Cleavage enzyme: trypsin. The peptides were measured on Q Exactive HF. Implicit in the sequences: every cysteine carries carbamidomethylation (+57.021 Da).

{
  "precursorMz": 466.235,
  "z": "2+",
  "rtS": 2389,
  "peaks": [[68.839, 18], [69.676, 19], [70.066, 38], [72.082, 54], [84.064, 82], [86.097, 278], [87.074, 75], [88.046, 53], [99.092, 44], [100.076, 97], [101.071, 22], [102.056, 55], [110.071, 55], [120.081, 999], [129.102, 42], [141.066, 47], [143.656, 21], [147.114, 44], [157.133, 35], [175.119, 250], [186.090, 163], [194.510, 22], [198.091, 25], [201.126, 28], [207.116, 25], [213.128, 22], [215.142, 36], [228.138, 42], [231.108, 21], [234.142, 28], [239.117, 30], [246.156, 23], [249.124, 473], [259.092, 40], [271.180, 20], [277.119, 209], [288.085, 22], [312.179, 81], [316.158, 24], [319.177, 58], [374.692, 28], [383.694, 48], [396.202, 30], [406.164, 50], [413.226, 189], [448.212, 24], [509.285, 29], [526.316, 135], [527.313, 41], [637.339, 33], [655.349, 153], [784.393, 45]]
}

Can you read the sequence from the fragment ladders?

The precursor ion (m/z 466.235, charge 2+) has a neutral mass of 930.455 Da.

Reading the y ions from the C-terminus, with water plus a proton (19.018) as the start:
y1 175.119: +156.101 = R
y2 312.179: +137.060 = H
y3 413.226: +101.047 = T
y4 526.316: +113.090 = L/I
y5 655.349: +129.033 = E
y6 784.393: +129.044 = E
Mass difference, last y ion to MH+: 147.07 = F

Take a proton (1.007) as the start and read the b series from the N-terminus:
b2 277.119: +276.112 = a gap consistent with E + F
b3 406.164: +129.045 = E

For the matched peptide, FEELTHR, the calculated mass is 930.456 Da. The ladders do not distinguish L from I.

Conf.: 0.99
Labelled peaks: immonium L/I (86.097), immonium E (102.056), immonium H (110.071), immonium F (120.081), y1 (175.119), TH internal (239.117), a2 (249.124), EE internal (259.092), b2 (277.119), y2 (312.179), y5-18^2 (319.177), y6-18^2 (383.694), y3-17 (396.202), b3 (406.164), y3 (413.226), y4-17 (509.285), y4 (526.316), y5-18 (637.339), y5 (655.349), y6 (784.393)